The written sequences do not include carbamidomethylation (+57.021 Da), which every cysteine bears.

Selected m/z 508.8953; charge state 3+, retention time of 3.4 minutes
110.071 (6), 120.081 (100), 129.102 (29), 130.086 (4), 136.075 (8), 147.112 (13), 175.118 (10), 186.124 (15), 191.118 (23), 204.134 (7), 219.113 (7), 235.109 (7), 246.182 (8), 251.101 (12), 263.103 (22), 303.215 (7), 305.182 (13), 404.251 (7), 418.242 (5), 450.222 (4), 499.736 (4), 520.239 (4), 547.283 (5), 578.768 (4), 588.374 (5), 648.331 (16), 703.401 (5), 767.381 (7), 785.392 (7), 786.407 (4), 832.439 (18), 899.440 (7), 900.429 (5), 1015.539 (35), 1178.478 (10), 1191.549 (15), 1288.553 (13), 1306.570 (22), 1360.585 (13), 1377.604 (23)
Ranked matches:
1) FADYENHTEDRK (confident)
Mods: none
Molecular formula: C65H93N19O24
Calculated monoisotopic mass: 1523.6641 Da
Bonds covered: 10 of 11
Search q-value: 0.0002
Order not fixed by the main ion series: Y4-E5
Matched peaks: 147.112 = y1 | 303.215 = y2 | 418.242 = y3 | 547.283 = y4 | 648.331 = y5 | 785.392 = y6 | 899.440 = y7 | 450.222 = y7++ | 1191.549 = y9 | 1306.570 = y10 | 1377.604 = y11 | 219.113 = b2 | 129.102 = y1-H2O | 130.086 = y1-NH3 | 767.381 = y6-H2O | 1288.553 = y10-H2O | 1360.585 = y11-NH3 | 191.118 = a2 | 110.071 = imm(H) | 120.081 = imm(F) | 136.075 = imm(Y)

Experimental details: Digestion enzyme: trypsin. For these measurements the instrument was Orbitrap Fusion Lumos.